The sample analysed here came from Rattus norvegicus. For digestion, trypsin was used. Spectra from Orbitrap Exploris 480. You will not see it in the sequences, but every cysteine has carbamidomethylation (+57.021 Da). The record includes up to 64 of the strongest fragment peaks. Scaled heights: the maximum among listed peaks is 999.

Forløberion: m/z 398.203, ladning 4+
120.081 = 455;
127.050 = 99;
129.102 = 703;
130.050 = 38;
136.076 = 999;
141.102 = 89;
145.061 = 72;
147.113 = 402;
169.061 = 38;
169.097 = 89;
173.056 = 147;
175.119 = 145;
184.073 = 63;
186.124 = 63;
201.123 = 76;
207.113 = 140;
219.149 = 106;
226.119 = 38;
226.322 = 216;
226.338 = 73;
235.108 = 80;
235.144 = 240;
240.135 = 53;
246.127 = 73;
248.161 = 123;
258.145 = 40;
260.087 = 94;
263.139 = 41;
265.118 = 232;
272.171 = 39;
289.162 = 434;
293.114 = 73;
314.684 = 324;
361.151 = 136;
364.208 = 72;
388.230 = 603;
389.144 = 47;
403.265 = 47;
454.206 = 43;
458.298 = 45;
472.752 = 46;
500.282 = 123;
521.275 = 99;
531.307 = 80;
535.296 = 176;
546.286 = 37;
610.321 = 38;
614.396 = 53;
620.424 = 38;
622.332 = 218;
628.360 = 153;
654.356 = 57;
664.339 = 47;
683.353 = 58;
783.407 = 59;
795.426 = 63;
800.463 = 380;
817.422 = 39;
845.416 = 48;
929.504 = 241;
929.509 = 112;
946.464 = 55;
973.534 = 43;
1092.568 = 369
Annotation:
147.11: y_1
403.27: y_3
973.53: y_8
129.10: y_1-H2O
258.15: y_2-NH3
364.21: y_6-H2O^2+
Putative peptide: NEMNKDLENVKQK (90%)
Elemental formula: C65H112N20O24S
Calculated mass: 1588.7879 Da
Cleavages seen: 3 of 12
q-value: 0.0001
From protein: Apolipoprotein A-I (Apoa1, P04639)
Protein positions: 107-119
Taxon: Rattus norvegicus
Order not fixed by the main ion series: N1-K5, D6-V10, K11-Q12